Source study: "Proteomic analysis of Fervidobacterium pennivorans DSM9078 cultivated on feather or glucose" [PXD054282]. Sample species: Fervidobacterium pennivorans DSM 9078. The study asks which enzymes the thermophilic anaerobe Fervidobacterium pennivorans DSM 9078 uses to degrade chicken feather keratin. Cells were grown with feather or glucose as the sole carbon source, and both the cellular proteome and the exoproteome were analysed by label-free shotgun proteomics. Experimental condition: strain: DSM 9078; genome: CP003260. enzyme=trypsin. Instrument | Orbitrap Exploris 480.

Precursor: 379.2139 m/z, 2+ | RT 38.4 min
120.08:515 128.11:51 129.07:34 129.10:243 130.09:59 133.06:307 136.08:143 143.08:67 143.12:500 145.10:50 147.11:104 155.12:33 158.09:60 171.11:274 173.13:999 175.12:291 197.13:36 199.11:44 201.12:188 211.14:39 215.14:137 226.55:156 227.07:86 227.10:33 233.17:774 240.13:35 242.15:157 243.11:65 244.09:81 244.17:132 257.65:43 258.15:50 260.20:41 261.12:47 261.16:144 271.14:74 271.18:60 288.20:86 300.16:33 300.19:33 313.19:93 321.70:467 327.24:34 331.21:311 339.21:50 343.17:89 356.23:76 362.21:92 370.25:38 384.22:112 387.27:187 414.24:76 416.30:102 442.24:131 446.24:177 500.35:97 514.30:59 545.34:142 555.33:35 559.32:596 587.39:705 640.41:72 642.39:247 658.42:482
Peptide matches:
- AALGAIQN (moderate)
Neutral mass: 756.413 Da
Assigned peaks:
120.08 515 unassigned
128.11 51 unassigned
129.07 34 unassigned
129.10 243 unassigned
130.09 59 unassigned
133.06 307 y1
136.08 143 unassigned
143.08 67 b2
143.12 500 unassigned
145.10 50 unassigned
147.11 104 unassigned
155.12 33 unassigned
158.09 60 unassigned
171.11 274 unassigned
173.13 999 unassigned
175.12 291 unassigned
197.13 36 unassigned
199.11 44 unassigned
201.12 188 unassigned
211.14 39 unassigned
215.14 137 unassigned
226.55 156 unassigned
227.07 86 unassigned
227.10 33 unassigned
233.17 774 unassigned
240.13 35 unassigned
242.15 157 unassigned
243.11 65 y2-H2O
244.09 81 y2-NH3
244.17 132 unassigned
257.65 43 unassigned
258.15 50 unassigned
260.20 41 unassigned
261.12 47 y2
261.16 144 unassigned
271.14 74 unassigned
271.18 60 unassigned
288.20 86 unassigned
300.16 33 unassigned
300.19 33 unassigned
313.19 93 b4
321.70 467 unassigned
327.24 34 unassigned
331.21 311 unassigned
339.21 50 unassigned
343.17 89 unassigned
356.23 76 a5
362.21 92 unassigned
370.25 38 unassigned
384.22 112 b5
387.27 187 unassigned
414.24 76 unassigned
416.30 102 unassigned
442.24 131 unassigned
446.24 177 unassigned
500.35 97 unassigned
514.30 59 unassigned
545.34 142 unassigned
555.33 35 unassigned
559.32 596 unassigned
587.39 705 unassigned
640.41 72 unassigned
642.39 247 unassigned
658.42 482 unassigned